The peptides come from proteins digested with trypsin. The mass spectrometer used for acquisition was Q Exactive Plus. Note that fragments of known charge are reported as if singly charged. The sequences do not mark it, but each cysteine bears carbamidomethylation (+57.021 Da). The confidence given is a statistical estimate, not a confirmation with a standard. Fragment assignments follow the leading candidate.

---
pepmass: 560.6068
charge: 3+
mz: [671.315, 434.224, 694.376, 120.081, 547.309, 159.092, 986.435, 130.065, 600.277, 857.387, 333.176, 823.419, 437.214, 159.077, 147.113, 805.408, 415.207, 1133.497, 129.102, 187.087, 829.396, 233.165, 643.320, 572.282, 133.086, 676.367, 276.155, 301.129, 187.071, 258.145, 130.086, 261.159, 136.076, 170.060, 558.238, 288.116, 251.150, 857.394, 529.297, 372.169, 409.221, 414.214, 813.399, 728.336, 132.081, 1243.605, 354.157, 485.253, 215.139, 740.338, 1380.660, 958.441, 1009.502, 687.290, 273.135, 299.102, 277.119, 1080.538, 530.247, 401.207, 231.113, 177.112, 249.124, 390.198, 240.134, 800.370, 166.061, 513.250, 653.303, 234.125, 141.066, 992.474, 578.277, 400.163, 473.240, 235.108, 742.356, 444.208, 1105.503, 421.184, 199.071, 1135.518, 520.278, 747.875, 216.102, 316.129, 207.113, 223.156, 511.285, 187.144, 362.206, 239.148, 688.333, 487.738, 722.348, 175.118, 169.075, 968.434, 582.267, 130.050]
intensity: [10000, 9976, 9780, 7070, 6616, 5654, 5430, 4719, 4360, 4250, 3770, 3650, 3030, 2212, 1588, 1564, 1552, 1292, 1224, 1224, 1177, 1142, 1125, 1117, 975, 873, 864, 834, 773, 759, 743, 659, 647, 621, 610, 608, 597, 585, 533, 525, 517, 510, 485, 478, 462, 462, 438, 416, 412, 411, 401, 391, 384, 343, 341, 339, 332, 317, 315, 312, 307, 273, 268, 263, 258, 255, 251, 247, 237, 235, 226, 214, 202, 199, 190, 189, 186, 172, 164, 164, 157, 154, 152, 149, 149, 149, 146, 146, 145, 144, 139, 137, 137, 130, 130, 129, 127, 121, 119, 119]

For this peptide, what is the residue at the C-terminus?
K, that is, lysine.

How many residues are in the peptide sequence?
The peptide has 14 residues.

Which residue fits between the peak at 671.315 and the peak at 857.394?
Peak-to-peak difference 186.079; matches tryptophan (W), residue mass 186.079.

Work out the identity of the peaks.
| m/z | ion |
|---|---|
| 120.08 | imm. F |
| 129.10 | y1-H2O |
| 130.09 | y1-NH3 |
| 136.08 | imm. Y |
| 147.11 | y1 |
| 159.08 | a2 |
| 159.09 | imm. W |
| 187.07 | b2 |
| 187.14 | internal LT-CO |
| 207.11 | internal YA-CO |
| 215.14 | internal LT |
| 223.16 | internal IH-CO |
| 233.17 | internal FL-CO |
| 235.11 | internal YA |
| 249.12 | internal EF-CO |
| 251.15 | internal IH |
| 258.15 | y2-H2O |
| 261.16 | internal FL |
| 273.14 | internal HY-CO |
| 276.16 | y2 |
| 277.12 | internal EF |
| 301.13 | internal HY |
| 316.13 | internal WE |
| 333.18 | y3 |
| 362.21 | internal FLT |
| 372.17 | internal HYA |
| 409.22 | a4 |
| 414.21 | internal IHY |
| 421.18 | internal YAW |
| 434.22 | y4 |
| 437.21 | b4 |
| 485.25 | internal AIHY |
| 529.30 | y5-H2O |
| 547.31 | y5 |
| 572.28 | a5 |
| 582.27 | b5-H2O |
| 600.28 | b5 |
| 643.32 | a6 |
| 653.30 | b6-H2O |
| 671.32 | b6 |
| 676.37 | y6-H2O |
| 694.38 | y6 |
| 805.41 | y7-H2O |
| 823.42 | y7 |
| 829.40 | a7 |
| 857.39 | b7 |
| 958.44 | a8 |
| 968.43 | b8-H2O |
| 986.44 | b8 |
| 992.47 | y8-NH3 |
| 1009.50 | y8 |
| 1080.54 | y9 |
| 1105.50 | a9 |
| 1133.50 | b9 |
| 1243.61 | y10 |
| 1380.66 | y11 |

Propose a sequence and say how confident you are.
* DAIHYAWEFLTGEK (0.99)

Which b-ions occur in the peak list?
b2, b4, b5, b6, b7, b8 and b9.

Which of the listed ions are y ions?
y1, y2, y3, y4, y5, y6, y7, y8, y9, y10 and y11.